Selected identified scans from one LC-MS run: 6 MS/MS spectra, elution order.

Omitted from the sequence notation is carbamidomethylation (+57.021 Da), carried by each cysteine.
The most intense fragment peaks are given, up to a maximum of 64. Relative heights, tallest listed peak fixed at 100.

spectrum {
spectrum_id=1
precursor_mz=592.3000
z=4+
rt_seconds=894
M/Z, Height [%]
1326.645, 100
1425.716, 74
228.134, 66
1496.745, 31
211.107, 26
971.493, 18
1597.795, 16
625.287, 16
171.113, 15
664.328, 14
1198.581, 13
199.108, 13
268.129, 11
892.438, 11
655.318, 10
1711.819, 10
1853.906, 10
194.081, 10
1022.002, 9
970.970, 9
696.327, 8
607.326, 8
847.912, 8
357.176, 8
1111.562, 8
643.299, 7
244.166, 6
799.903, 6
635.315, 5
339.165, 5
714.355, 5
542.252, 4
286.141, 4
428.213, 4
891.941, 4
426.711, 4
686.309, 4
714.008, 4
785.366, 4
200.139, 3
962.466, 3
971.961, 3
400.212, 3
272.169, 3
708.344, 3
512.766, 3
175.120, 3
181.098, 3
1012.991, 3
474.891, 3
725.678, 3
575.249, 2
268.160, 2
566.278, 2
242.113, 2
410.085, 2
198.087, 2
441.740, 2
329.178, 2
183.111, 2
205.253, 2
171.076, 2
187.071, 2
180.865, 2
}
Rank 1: VQPTSAANTAVGASSSSSRPHTPR (almost certain, 99%)
Monoisotopic mass: 2365.1734 Da | Precursor error: -1.1 ppm | Taxon: Sordaria macrospora
Peak labels:
- y1, 175.120
- y2, 272.169
- y5, 607.326
- y9^2, 512.766
- y10, 1111.562
- y11, 1198.581
- y12^2, 635.315
- y13, 1326.645
- y14, 1425.716
- y15, 1496.745
- y16, 1597.795
- y17, 1711.819
- y18^2, 891.941
- y19, 1853.906
- y20^2, 970.970
- b2, 228.134
- y13-NH3^2, 655.318
- y17-NH3^2, 847.912
- y20-NH3^2, 962.466
- y21-NH3^2, 1012.991
- b2-NH3, 211.107
- a2, 200.139
- int AV, 171.113
- int PT-H2O, 181.098
- int PT, 199.108
- int TAVG, 329.178
- int PTSA, 357.176
- int PTSAA, 428.213
- int PTSAAN, 542.252

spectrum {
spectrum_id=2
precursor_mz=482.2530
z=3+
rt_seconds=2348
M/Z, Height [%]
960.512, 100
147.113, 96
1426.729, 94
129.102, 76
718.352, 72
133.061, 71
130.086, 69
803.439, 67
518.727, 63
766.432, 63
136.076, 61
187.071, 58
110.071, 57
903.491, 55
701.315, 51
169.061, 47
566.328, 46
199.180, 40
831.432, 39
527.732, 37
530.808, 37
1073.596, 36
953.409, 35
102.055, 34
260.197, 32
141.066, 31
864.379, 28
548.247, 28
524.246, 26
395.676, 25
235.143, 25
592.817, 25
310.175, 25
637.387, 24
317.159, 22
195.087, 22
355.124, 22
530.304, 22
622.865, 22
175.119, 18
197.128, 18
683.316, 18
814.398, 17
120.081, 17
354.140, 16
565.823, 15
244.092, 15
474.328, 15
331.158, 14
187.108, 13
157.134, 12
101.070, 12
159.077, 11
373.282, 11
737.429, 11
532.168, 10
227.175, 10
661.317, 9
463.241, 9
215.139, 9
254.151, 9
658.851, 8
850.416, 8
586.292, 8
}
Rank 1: QGGEIGHEYTLIK (almost certain, 99%)
Monoisotopic mass: 1443.7358 Da | Precursor error: +1.0 ppm | Taxon: Sordaria macrospora
Peak labels:
- y1, 147.113
- y2, 260.197
- y3, 373.282
- y4, 474.328
- y5, 637.387
- y6, 766.432
- y7, 903.491
- y8, 960.512
- y9, 1073.596
- y12^2, 658.851
- y1-H2O, 129.102
- y1-NH3, 130.086
- y10-H2O^2, 592.817
- b2-NH3, 169.061
- b4-H2O, 354.140
- b4-NH3, 355.124
- b6-H2O, 524.246
- b7-H2O^2, 331.158
- b8-H2O^2, 395.676
- b9-H2O, 953.409
- b10-H2O^2, 527.732
- a1, 101.070
- int GE-CO, 159.077
- int GE, 187.071
- int GH, 195.087
- int TL-H2O, 197.128
- int LI-CO, 199.180
- int TL, 215.139
- int LI, 227.175
- int GGE, 244.092
- imm E, 102.055
- imm H, 110.071
- imm Y, 136.076

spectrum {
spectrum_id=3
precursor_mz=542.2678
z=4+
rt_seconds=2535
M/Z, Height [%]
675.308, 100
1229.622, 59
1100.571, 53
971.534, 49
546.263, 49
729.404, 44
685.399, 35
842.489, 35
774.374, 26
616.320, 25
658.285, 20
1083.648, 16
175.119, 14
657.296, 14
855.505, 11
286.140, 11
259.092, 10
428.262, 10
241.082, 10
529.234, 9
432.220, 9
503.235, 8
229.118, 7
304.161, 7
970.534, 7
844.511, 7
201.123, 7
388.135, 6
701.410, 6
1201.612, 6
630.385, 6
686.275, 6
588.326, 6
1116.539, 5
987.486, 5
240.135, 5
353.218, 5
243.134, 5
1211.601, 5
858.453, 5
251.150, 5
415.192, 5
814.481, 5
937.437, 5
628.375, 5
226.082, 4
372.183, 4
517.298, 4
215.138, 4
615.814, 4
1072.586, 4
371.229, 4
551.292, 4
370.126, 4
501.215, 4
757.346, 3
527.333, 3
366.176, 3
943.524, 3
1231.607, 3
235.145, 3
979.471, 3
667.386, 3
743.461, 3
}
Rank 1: IHDHLLLEEEYVENQER (almost certain, 99%)
Monoisotopic mass: 2165.0389 Da | Precursor error: +1.5 ppm | Taxon: Sordaria macrospora
Peak labels:
- y1, 175.119
- y2, 304.161
- y3, 432.220
- y4, 546.263
- y5, 675.308
- y6, 774.374
- y7, 937.437
- b2, 251.150
- b3, 366.176
- b4, 503.235
- b5, 616.320
- b6, 729.404
- b7, 842.489
- b8, 971.534
- b9, 1100.571
- b10, 1229.622
- y3-NH3, 415.192
- y4-NH3, 529.234
- y5-H2O, 657.296
- y5-NH3, 658.285
- y6-NH3, 757.346
- b10-H2O, 1211.601
- a5, 588.326
- a6, 701.410
- int VE-CO, 201.123
- int LE-CO, 215.138
- int VE, 229.118
- int EE-H2O, 241.082
- int LE, 243.134
- int EE, 259.092
- int EEE-H2O, 370.126
- int EEE, 388.135

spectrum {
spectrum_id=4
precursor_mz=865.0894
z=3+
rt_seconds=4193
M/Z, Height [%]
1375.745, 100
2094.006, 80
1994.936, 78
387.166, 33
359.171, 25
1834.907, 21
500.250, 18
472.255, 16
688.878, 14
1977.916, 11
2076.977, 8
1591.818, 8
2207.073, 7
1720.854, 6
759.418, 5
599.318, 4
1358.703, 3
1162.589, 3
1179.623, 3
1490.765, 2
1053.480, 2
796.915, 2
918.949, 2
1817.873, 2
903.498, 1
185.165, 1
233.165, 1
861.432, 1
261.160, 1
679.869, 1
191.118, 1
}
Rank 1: (pyro)-QGAFIVCNETDPVYTRPQYPVR (highly likely, 90%)
Monoisotopic mass: 2592.2431 Da | Precursor error: +1.3 ppm | Taxon: Sordaria macrospora
Peak labels:
- y6, 759.418
- y9, 1179.623
- y11, 1375.745
- y12, 1490.765
- y13, 1591.818
- y14, 1720.854
- y15, 1834.907
- y16, 1994.936
- y17, 2094.006
- y18, 2207.073
- b4, 387.166
- b5, 500.250
- b6, 599.318
- y9-NH3, 1162.589
- y11-NH3^2, 679.869
- y15-NH3, 1817.873
- y16-NH3, 1977.916
- y17-NH3, 2076.977
- a4, 359.171
- a5, 472.255
- int FI-CO, 233.165
- int FI, 261.160

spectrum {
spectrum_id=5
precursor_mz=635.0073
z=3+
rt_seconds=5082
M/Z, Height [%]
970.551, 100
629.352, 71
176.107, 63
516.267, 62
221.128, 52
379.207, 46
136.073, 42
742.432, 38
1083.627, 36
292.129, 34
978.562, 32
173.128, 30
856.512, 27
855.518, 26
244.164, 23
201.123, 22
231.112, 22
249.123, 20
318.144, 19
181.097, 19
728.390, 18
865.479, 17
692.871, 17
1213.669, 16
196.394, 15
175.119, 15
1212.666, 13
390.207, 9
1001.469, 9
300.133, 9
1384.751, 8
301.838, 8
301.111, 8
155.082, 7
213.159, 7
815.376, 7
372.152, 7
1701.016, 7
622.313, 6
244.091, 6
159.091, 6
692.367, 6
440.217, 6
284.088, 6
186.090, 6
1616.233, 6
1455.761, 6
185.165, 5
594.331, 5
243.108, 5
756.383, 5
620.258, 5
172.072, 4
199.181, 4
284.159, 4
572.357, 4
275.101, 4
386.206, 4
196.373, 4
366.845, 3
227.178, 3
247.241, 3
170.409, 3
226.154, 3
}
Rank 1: FTSLAGNEIDLIIHGFR (almost certain, 99%)
Monoisotopic mass: 1901.9999 Da | Precursor error: +0.1 ppm | Taxon: Sordaria macrospora
Peak labels:
- y1, 175.119
- y3, 379.207
- y4, 516.267
- y5, 629.352
- y6, 742.432
- y7, 855.518
- y8, 970.551
- y9, 1083.627
- y10, 1212.666
- y12^2, 692.367
- b2, 249.123
- b2-H2O, 231.112
- b3-H2O, 318.144
- a2, 221.128
- int GN, 172.072
- int SL-CO, 173.128
- int SL, 201.123
- int AGN, 243.108
- int NE, 244.091
- int GNE, 301.111
- int AGNE, 372.152
- y10 isotope, 1213.669

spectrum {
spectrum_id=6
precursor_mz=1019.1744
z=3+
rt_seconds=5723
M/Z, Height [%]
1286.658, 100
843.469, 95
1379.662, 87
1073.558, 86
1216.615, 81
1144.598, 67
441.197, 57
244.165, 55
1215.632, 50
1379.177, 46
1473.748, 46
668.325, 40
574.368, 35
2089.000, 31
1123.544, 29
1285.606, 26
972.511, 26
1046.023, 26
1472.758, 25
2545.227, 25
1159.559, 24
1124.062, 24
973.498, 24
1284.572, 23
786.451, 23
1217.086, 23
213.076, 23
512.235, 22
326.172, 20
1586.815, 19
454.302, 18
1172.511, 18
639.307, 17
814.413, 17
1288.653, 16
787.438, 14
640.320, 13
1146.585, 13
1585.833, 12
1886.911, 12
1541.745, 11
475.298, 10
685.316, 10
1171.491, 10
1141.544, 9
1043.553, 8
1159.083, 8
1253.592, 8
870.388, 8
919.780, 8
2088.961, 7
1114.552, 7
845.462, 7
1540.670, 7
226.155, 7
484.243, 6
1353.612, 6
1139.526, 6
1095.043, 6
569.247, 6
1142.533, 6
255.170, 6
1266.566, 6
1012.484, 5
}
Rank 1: SLVPDLDAGVSDATELWAAATEGPDVTAKR (highly likely, 90%)
Monoisotopic mass: 3054.5146 Da | Precursor error: -4.3 ppm | Taxon: Sordaria macrospora
Peak labels:
- y4, 475.298
- y5, 574.368
- y7, 786.451
- y8, 843.469
- y9, 972.511
- y10, 1073.558
- y11, 1144.598
- y12, 1215.632
- y13, 1286.658
- y14, 1472.758
- y15, 1585.833
- y20, 2089.000
- y22-NH3^2, 1114.552
- int PDL, 326.172
- int PDLD, 441.197
- int PDVTA, 484.243
- int PDLDA, 512.235

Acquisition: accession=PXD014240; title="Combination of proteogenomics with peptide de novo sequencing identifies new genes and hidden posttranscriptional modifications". Species of origin: Sordaria macrospora. Experimental condition: strain: R19027 (wild type); genotype: wild type; genome: PRJNA391581; material: mycelium; time: 7 days; medium: BMM liquid medium; method: trypsin digestion, pH 8. The peptides come from proteins digested with trypsin.